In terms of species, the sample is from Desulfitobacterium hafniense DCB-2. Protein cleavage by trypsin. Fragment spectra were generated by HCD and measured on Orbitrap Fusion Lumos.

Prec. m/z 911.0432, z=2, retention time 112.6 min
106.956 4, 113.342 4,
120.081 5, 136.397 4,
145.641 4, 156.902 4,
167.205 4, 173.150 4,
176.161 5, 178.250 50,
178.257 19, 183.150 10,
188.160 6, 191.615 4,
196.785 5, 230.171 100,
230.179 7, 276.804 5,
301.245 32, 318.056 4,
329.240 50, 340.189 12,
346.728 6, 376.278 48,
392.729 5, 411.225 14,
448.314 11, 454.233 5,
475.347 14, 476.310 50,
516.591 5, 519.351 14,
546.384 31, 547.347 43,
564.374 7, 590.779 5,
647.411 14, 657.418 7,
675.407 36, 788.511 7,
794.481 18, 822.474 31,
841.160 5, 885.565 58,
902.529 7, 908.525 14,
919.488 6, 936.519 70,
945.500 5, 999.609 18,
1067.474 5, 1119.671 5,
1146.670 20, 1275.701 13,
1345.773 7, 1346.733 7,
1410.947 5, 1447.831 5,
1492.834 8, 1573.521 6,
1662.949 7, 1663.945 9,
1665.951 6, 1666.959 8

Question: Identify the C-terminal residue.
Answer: Lysine, written K.

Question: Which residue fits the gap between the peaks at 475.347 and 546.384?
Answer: The two peaks differ by 71.037; this matches alanine (A), residue mass 71.037.

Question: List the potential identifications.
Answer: (tmt)-VFAQFNPIEAVK(tmt) (prob. 99%)

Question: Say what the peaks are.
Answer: cleaved tag (230.171), b6 (936.519), y6 (885.565), b1 (329.240), b2 (476.310), y1 (376.278), b3 (547.347), b4 (675.407), a1 (301.245), y3 (546.384), b5 (822.474), a5 (794.481), y7 (999.609), a3 (519.351), a6 (908.525), y2 (475.347), PIEA internal (411.225), a4 (647.411), b9 (1275.701), PIE internal (340.189), a2 (448.314), y11 (1492.834), y10 (1345.773), y5 (788.511), precursor-17^2+ (902.529), b10 (1346.733), y4-18 (657.418), b6-17 (919.488), NPIE internal (454.233), imm F (120.081)